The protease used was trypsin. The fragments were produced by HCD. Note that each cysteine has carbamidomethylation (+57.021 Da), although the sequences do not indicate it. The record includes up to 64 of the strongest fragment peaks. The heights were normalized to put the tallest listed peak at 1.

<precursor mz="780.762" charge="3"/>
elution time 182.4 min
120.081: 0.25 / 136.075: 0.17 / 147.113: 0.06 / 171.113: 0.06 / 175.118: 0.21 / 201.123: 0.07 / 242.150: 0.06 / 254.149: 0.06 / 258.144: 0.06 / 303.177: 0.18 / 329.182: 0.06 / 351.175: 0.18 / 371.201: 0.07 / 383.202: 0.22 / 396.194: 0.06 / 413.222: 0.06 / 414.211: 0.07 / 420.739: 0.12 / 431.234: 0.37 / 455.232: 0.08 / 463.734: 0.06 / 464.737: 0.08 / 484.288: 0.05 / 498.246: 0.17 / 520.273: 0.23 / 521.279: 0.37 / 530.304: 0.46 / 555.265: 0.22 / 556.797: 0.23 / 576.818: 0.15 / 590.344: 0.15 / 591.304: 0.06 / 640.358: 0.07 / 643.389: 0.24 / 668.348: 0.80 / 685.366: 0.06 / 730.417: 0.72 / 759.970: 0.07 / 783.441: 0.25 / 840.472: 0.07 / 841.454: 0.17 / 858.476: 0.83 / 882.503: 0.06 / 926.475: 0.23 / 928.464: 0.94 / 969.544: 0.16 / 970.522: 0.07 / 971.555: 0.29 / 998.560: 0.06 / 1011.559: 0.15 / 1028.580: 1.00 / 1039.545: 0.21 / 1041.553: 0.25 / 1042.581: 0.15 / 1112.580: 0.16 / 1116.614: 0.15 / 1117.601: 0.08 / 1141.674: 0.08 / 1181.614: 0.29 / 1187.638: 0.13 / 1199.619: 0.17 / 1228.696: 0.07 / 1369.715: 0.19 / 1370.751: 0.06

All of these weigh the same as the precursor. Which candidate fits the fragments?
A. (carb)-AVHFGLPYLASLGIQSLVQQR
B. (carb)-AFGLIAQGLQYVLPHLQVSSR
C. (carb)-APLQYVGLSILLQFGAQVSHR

Select A ((carb)-AVHFGLPYLASLGIQSLVQQR). Totals of matched b and y ions: 25 for A, 3 for B and 1 for C.

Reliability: 99%
Peak annotations: {"y1": 175.118, "y2": 303.177, "y3": 431.234, "y4": 530.304, "y5": 643.389, "y6": 730.417, "y7": 858.476, "y8": 971.555, "y9": 1028.580, "y10": 1141.674, "y11": 1228.696, "b3": 351.175, "b4": 498.246, "b5": 555.265, "b6": 668.348, "b7 2+": 383.202, "b8": 928.464, "b8 2+": 464.737, "b9": 1041.553, "b9 2+": 521.279, "b10": 1112.580, "b10 2+": 556.797, "b11": 1199.619, "b13": 1369.715, "b13 2+": 685.366, "y3-H2O": 413.222, "y3-NH3": 414.211, "y7-H2O": 840.472, "y7-NH3": 841.454, "y7-H2O 2+": 420.739, "y9-NH3": 1011.559, "b11-H2O": 1181.614, "b11-H2O 2+": 591.304, "a6": 640.358, "internal-GL": 171.113, "internal-SL": 201.123, "internal-IQ": 242.150, "internal-SLG": 258.144, "internal-IQS": 329.182, "imm F": 120.081, "imm Y": 136.075}